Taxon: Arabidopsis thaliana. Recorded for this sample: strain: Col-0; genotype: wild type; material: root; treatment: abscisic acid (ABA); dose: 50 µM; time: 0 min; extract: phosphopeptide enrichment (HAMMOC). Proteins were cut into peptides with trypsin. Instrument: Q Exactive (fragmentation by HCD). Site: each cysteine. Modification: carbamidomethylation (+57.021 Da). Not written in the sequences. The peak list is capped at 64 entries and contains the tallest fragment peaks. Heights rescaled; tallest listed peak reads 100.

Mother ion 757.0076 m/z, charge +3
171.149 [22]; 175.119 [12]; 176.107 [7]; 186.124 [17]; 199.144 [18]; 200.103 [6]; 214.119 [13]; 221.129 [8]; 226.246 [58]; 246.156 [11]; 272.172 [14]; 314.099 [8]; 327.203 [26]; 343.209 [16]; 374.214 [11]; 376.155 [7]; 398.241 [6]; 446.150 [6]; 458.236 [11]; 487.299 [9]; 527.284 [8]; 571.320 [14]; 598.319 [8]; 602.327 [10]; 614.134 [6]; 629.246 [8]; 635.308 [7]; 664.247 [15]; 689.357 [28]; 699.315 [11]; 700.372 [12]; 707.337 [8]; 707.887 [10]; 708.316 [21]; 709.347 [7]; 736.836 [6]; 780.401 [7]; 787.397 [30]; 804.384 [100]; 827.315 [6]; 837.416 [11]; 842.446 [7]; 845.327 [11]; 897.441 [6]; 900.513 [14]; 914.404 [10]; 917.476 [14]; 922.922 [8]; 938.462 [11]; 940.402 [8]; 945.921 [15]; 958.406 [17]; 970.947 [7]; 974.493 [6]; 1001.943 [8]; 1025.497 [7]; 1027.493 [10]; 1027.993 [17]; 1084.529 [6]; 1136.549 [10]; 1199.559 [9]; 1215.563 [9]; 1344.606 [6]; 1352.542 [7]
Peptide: VVQAEATGAEDS[+79.9663]GGIDSDLQAR
Estimated confidence: 95%
Mods: phosphorylation on S12 | Formula: C88H146N27O41P | Precursor error: +4.5 ppm | Explained intensity: 41% | Backbone bonds with an ion: 14 of 21 | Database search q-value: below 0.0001 | Measured neutral mass: 2268.001 Da | Order not fixed by the main ion series: T7-G13
Fragment annotation: y1 175.119; y2 246.156; y3 374.214; y4 487.299; y5 602.327; y6 689.357; y7 804.384; y8 917.476; y9 974.493; b2 199.144; b3 327.203; b4 398.241; b5 527.284; b6 598.319; b14 1352.542; y12-98 1215.563; y13-98 1344.606; y15-98^2 736.836; y19-98^2 922.922; b10-18 938.462; a2 171.149; int(QA) 200.103